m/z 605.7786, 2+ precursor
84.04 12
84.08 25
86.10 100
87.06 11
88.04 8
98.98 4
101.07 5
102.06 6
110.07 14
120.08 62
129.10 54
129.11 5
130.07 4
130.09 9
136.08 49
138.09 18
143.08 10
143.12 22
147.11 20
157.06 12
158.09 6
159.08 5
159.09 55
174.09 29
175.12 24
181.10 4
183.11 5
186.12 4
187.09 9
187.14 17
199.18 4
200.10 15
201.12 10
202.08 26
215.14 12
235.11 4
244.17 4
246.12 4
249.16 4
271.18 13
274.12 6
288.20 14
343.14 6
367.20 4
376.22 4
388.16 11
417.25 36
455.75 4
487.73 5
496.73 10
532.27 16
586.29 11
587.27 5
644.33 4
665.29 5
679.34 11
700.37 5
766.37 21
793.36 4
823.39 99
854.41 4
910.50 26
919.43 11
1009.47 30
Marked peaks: 175.12 is y1+ | 288.20 is y2+ | 417.25 is y3+ | 532.27 is y4+ | 679.34 is y5+ | 766.37 is y6+ | 823.39 is y7+ | 1009.47 is y8+ | 202.08 is b2+ | 388.16 is b3+ | 158.09 is y1-NH3+ | 271.18 is y2-NH3+ | 496.73 is y8-NH3++ | 87.06 is a1+ | 174.09 is a2+ | 235.11 is int. SF | 246.12 is int. SW-CO | 274.12 is int. SW | 84.04 is immonium E-H2O | 86.10 is immonium L/I | 102.06 is immonium E | 120.08 is immonium F | 159.09 is immonium W
Ranked matches:
* NSWGSFN(deam)ELR - 99%
PTMs: deamidation on N7
Molecular formula: C53H75N15O18
Calculated monoisotopic mass: 1209.5415 Da
From protein: Endothelin-converting enzyme/putative endopeptidase (SAMN05444388_108136, A0A1M5RHI3)
Taxon: Flavobacterium johnsoniae

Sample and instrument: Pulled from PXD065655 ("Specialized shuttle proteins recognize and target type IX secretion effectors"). Source organism: Flavobacterium johnsoniae. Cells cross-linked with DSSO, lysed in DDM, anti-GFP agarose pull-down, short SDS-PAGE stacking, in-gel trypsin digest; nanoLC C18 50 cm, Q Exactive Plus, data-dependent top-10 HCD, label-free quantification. The sample: strain: CJ1827 (streptomycin-resistant derivative of ATCC 17061); material: cell lysate; medium: Casitone Yeast Extract (CYE); extract: anti-GFP co-immunoprecipitation after DSSO cross-linking. Proteolytic enzyme: trypsin. Recorded on Q Exactive Plus. Peaks come from MaxQuant's processed lists, in which most multiply charged fragments are given as 1+.